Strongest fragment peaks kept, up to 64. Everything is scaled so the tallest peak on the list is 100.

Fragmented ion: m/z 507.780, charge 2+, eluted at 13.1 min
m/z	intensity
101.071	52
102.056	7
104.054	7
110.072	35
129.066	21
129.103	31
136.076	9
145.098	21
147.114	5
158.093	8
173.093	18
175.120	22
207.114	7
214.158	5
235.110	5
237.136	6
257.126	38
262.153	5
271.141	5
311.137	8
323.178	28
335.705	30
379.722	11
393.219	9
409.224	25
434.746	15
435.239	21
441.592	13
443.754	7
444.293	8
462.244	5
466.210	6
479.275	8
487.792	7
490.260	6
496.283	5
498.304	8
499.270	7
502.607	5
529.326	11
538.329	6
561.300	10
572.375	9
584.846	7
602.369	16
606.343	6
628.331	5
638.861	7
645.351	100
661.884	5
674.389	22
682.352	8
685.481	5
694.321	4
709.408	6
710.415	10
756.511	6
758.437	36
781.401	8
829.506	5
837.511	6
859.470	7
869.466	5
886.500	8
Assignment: GAQIHVFSR, 99%
Modified residues: none; Monoisotopic mass: 1013.5407 Da; Intensity explained: 56%; Protein: Class II Aldolase and Adducin N-terminal domain protein (DEACI_0872, A0A8S0W9M7); Residues: 177-185; Species: Acididesulfobacillus acetoxydans
Fragment assignments: a2 (101.071) | imm(H) (110.072) | b2 (129.066) | y1-NH3 (158.093) | y1 (175.120) | internal-FS-CO (207.114) | internal-FS (235.110) | internal-HV (237.136) | b3 (257.126) | y2 (262.153) | y5^2+ (323.178) | y6^2+ (379.722) | y3 (409.224) | y7-H2O^2+ (434.746) | y7-NH3^2+ (435.239) | y7^2+ (443.754) | y8^2+ (479.275) | prec-NH3^2+ (499.270) | b6 (606.343) | y5-NH3 (628.331) | y5 (645.351) | y6 (758.437) | y7-NH3 (869.466) | y7 (886.500)

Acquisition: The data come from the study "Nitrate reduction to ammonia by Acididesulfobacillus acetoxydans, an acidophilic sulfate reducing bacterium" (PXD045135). Derived from Acididesulfobacillus acetoxydans. The sample: strain: DSM 29876; material: cells; medium: anoxic basal medium with glycerol and yeast extract; time: mid-exponential phase; treatment: sulfate as electron acceptor (20 mM sulfate). Digested with trypsin. Spectra were recorded on Orbitrap Exploris 480 using HCD fragmentation.